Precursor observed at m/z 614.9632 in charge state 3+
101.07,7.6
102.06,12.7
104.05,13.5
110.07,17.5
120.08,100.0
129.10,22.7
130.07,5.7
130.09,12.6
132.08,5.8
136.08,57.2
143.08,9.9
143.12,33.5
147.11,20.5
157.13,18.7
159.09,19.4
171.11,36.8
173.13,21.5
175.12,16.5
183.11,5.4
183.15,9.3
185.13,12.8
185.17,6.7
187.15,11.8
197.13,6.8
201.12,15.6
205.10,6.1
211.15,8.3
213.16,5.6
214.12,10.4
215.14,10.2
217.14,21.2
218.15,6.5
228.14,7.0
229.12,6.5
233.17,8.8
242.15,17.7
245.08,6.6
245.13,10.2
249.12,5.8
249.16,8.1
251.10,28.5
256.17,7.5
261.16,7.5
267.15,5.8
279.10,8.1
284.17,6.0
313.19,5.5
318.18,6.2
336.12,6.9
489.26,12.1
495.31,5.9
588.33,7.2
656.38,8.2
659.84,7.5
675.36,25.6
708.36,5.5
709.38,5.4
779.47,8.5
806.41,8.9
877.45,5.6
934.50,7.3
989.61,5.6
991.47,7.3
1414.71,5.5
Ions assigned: {"147.11": "y1", "284.17": "y2", "205.10": "b2", "318.18": "b3", "709.38": "b6", "129.10": "y1-H2O", "130.09": "y1-NH3", "267.15": "y2-NH3", "102.06": "imm. E", "110.07": "imm. H", "120.08": "imm. F", "136.08": "imm. Y"}
ID: FGIFPFETIDNYDHK
Probability correct: 0.90
Modified residues: none
Molecular formula: C88H119N19O25
Calculated mass: 1841.8625 Da
Precursor mass error: +2.9 ppm
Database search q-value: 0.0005
Source protein: Mannosyltransferase (FOB64_002178, A0A8H6F425)
Location: 43-57
Taxon: Candida albicans
Neutral mass: 1841.868 Da
Order taken from the database: F1-G2, F4-F6, E7-D13
Likely interfering peptide: VAAAIYGDFYLHSTIAK, 3+, precursor 614.00. Ions: b2 171.11, y2 218.15, b3 242.15, b4 313.19, y6 656.38, y12 1414.71

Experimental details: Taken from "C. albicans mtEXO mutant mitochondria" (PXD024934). Source organism: Candida albicans. Sample details: material: isolated mitochondria; extract: FASP trypsin digest. The protease here was trypsin. Instrument: LTQ Orbitrap Elite (fragmentation by HCD).